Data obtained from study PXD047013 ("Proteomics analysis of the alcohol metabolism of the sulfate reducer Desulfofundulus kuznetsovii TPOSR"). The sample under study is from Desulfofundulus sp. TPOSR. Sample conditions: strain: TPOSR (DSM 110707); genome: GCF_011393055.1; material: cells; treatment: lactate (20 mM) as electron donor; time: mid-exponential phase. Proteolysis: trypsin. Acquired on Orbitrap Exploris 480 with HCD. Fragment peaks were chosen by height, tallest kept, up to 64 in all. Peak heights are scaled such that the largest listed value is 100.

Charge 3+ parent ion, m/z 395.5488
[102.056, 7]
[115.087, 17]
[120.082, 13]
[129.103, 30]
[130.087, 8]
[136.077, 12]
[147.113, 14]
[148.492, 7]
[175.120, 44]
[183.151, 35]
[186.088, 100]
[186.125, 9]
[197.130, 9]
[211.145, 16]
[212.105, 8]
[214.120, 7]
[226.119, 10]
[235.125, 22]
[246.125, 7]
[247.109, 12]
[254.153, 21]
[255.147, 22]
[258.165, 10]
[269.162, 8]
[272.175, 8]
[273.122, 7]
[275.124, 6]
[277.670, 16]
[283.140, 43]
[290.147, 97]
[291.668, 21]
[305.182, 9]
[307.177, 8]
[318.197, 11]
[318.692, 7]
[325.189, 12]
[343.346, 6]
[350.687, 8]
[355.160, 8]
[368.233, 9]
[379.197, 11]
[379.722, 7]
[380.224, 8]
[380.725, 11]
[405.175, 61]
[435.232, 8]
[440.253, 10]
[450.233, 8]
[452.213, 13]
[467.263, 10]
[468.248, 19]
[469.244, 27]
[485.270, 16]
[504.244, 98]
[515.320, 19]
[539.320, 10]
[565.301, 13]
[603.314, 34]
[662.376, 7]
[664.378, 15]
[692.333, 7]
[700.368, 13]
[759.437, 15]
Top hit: QKDLPVVDDR
Conf.: high, 99%
Share of listed intensity explained: 38% | Bond coverage: 6 of 9 | Protein: Succinate--CoA ligase [ADP-forming] subunit beta (sucC, A0A1M6BK30) | Location: 214-223 | Residues the ladder does not order: Q1-L4
Assigned peaks:
[102.056, 7] = ?
[115.087, 17] = ?
[120.082, 13] = ?
[129.103, 30] = ?
[130.087, 8] = ?
[136.077, 12] = ?
[147.113, 14] = ?
[148.492, 7] = ?
[175.120, 44] = y1
[183.151, 35] = ?
[186.088, 100] = ?
[186.125, 9] = ?
[197.130, 9] = ?
[211.145, 16] = ?
[212.105, 8] = ?
[214.120, 7] = ?
[226.119, 10] = ?
[235.125, 22] = ?
[246.125, 7] = ?
[247.109, 12] = ?
[254.153, 21] = ?
[255.147, 22] = ?
[258.165, 10] = ?
[269.162, 8] = ?
[272.175, 8] = ?
[273.122, 7] = y2-NH3
[275.124, 6] = ?
[277.670, 16] = ?
[283.140, 43] = ?
[290.147, 97] = y2
[291.668, 21] = b5 2+
[305.182, 9] = ?
[307.177, 8] = ?
[318.197, 11] = ?
[318.692, 7] = ?
[325.189, 12] = ?
[343.346, 6] = ?
[350.687, 8] = y6 2+
[355.160, 8] = b3-NH3
[368.233, 9] = ?
[379.197, 11] = ?
[379.722, 7] = ?
[380.224, 8] = ?
[380.725, 11] = ?
[405.175, 61] = y3
[435.232, 8] = ?
[440.253, 10] = ?
[450.233, 8] = ?
[452.213, 13] = ?
[467.263, 10] = b4-H2O
[468.248, 19] = b4-NH3
[469.244, 27] = ?
[485.270, 16] = b4
[504.244, 98] = y4
[515.320, 19] = ?
[539.320, 10] = ?
[565.301, 13] = b5-NH3
[603.314, 34] = y5
[662.376, 7] = ?
[664.378, 15] = ?
[692.333, 7] = ?
[700.368, 13] = y6
[759.437, 15] = ?